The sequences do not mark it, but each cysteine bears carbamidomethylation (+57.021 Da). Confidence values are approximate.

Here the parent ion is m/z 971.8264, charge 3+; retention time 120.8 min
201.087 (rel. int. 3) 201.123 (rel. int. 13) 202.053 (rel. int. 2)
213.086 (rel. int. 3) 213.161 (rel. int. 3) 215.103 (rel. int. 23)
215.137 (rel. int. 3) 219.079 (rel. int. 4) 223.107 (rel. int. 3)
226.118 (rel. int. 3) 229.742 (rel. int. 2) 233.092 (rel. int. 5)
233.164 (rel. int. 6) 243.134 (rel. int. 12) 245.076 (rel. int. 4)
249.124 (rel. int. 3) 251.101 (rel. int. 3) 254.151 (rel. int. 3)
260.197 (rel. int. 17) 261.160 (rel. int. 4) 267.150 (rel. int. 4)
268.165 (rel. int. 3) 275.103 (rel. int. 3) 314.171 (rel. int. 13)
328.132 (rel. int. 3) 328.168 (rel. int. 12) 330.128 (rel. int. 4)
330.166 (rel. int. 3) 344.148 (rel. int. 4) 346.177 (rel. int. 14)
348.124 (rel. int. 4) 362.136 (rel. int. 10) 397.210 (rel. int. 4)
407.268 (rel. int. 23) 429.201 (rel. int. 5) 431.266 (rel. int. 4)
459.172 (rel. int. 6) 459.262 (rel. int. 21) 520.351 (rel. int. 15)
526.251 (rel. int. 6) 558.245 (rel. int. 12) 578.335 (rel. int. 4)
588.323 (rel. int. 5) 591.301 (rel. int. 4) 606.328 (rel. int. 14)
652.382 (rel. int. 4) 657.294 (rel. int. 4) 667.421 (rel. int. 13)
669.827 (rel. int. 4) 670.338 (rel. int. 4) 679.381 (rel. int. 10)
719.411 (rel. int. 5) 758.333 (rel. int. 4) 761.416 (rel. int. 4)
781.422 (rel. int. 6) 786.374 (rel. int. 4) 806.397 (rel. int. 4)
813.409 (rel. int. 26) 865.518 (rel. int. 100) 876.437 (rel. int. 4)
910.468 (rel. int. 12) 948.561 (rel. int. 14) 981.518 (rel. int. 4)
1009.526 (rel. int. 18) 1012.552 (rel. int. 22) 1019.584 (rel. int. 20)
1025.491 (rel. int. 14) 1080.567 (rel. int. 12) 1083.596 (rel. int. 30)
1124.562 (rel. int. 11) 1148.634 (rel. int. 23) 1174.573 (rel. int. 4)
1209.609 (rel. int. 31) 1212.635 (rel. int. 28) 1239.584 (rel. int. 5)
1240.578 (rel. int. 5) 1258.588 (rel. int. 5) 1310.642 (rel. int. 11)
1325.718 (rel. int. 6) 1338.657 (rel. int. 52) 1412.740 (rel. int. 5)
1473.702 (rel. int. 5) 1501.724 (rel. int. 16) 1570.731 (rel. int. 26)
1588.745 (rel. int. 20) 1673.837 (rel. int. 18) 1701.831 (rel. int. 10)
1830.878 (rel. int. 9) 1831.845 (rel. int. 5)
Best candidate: VDVDEVRPVAEEYSIEAM(ox)PTFLFLK (near certain, 99%)
Modifications: oxidation on M18
Calculated mass: 2912.4518 Da
Share of listed intensity explained: 81%
Bond coverage: 20 of 24
Observed mass: 2912.457 Da
Ions assigned:
260.197 → y2 +LK
407.268 → y3 +F
520.351 → y4 +L
667.421 → y5 +F
865.518 → y7 +PT
1012.552 → y8 +M(ox)
1083.596 → y9 +A
1212.635 → y10 +E
1325.718 → y11 +I
1412.740 → y12 +S
215.103 → b2 +VD
314.171 → b3 +V
429.201 → b4 +D
558.245 → b5 +E
813.409 → b7 +VR
910.468 → b8 +P
1009.526 → b9 +V
1080.567 → b10 +A
1209.609 → b11 +E
1338.657 → b12 +E
669.827 → b12^2
1501.724 → b13 +Y
1588.745 → b14 +S
1701.831 → b15 +I
1830.878 → b16 +E
948.561 → y8-CH4SO
1148.634 → y10-CH4SO
1570.731 → b14-H2O
786.374 → b14-NH3^2
1673.837 → a15
201.087 → AE internal
201.123 → SI internal
215.137 → IE-CO internal
219.079 → AM(ox) internal
223.107 → YS-CO internal
233.092 → YS-H2O internal
233.164 → FL-CO internal
243.134 → IE internal
245.076 → DE internal
249.124 → TF internal
251.101 → YS internal
261.160 → FL internal
268.165 → PVA internal
328.168 → PTF-H2O internal
330.128 → DVD internal
330.166 → SIE internal
344.148 → VDE internal
346.177 → PTF internal
348.124 → EAM(ox) internal
397.210 → PVAE internal
459.172 → DVDE internal
459.262 → PTFL internal
526.251 → PVAEE internal
606.328 → PTFLF internal
719.411 → PTFLFL internal

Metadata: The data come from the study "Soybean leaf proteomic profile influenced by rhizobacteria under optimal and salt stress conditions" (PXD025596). The sample under study is from Glycine max. The sample: material: leaf; setting: growth chamber, vermiculite; time: 28 days after planting. The digest was prepared with trypsin. The mass spectrometer used for acquisition was Q Exactive HF.